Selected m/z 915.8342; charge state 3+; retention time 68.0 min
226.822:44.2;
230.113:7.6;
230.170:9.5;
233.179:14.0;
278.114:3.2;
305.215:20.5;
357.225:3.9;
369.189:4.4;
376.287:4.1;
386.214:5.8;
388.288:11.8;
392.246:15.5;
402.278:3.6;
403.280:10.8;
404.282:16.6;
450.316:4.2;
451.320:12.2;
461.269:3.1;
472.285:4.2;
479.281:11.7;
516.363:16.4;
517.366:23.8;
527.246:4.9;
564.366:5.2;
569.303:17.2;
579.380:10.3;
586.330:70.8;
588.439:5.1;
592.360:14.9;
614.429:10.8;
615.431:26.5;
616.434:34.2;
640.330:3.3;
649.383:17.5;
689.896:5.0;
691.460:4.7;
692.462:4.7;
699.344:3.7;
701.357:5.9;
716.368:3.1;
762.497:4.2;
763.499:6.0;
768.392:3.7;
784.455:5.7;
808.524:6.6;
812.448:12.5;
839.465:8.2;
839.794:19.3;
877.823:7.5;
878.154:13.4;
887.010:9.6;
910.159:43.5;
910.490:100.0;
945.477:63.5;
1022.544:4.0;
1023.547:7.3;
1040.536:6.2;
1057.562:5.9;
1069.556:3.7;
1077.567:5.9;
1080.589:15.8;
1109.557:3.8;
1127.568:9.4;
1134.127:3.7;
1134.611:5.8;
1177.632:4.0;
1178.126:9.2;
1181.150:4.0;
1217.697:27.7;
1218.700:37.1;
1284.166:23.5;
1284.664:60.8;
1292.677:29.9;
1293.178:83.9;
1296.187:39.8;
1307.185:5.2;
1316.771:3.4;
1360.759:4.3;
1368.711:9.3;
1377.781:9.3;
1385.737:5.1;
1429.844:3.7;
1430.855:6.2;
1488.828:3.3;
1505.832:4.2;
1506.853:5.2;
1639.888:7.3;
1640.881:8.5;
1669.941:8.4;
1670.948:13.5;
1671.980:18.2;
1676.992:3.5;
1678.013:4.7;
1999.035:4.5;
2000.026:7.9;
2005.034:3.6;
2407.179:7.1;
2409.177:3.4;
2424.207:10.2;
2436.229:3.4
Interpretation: (+304.21)-SSLGYNGGSLQK(+304.21)PFDSIRPN
Reliability: 99%
Also possible: none found
PTMs: a TMTpro tag on the N-terminus and a TMTpro tag on K12
Molecular formula: C109[13C]14H195N29[15N]4O37
Mass error: +2.4 ppm
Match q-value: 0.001
From protein: Uncharacterized protein (Bd2005, Q6MLK3)
Species: Bdellovibrio bacteriovorus
Specificity: one end was not made by the enzyme
Residues the ladder does not order: P13-F14, S16-I17, P19-N20
Explained peaks: y2 (230.113), y3 (386.214), y5 (586.330), y6 (701.357), y8 (945.477), y9 (1377.781), y10 (1505.832), y14^2 (910.490), y17^2 (1077.567), y19^2 (1177.632), b1 (392.246), b2 (479.281), b3 (592.360), b4 (649.383), b5 (812.448), b8 (1040.536), b9 (1127.568), b11 (1368.711), b15^2 (1080.589), y3-17 (369.189), y5-17 (569.303), y9-17 (1360.759), y10-17 (1488.828), b2-18 (461.269), b9-18 (1109.557), a3 (564.366), a5 (784.455), parent-17^3 (910.159), int. SIR (357.225), int. PFDSIR (716.368), intact tag (305.215), y19^2 iso1 (1178.126)

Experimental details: Proteins were digested with trypsin. Spectrometer: Orbitrap Fusion Lumos.